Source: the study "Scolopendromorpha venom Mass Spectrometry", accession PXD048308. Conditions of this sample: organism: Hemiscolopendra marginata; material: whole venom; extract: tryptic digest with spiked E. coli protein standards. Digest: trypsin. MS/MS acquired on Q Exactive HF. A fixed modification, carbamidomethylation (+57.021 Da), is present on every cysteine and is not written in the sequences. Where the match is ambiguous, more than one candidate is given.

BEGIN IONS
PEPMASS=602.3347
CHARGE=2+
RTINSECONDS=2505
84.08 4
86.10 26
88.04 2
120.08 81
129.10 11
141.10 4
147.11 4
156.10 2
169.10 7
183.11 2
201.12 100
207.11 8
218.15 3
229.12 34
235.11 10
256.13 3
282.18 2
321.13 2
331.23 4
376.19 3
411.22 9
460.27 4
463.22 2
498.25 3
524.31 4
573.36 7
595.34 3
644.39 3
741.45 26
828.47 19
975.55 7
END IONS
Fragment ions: 147.11: y1+ | 218.15: y2+ | 331.23: y3+ | 460.27: y4+ | 573.36: y5+ | 644.39: y6+ | 741.45: y7+ | 828.47: y8+ | 975.55: y9+ | 229.12: b2+ | 376.19: b3+ | 463.22: b4+ | 129.10: y1-H2O+ | 88.04: a1+ | 201.12: a2+ | 141.10: internal-PA-CO | 169.10: internal-PA | 207.11: internal-FS-CO | 235.11: internal-FS | 256.13: internal-SPA | 282.18: internal-PAI | 411.22: internal-PAIE | 524.31: internal-PAIEL | 595.34: internal-PAIELA | 84.08: Imm-K-NH3 | 86.10: Imm-L/I | 120.08: Imm-F
Top candidate: DLFSPAIELAK
Confidence: 99%
Runners-up: none
Elemental formula: C56H90N12O17
Calculated mass: 1202.6547 Da
Precursor error: +0.1 ppm
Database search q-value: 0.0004
Protein: Scol-GGT (A0A646QD69)
Location: 155-165
Neutral mass: 1202.655 Da
Order not fixed by the main ion series: D1-L2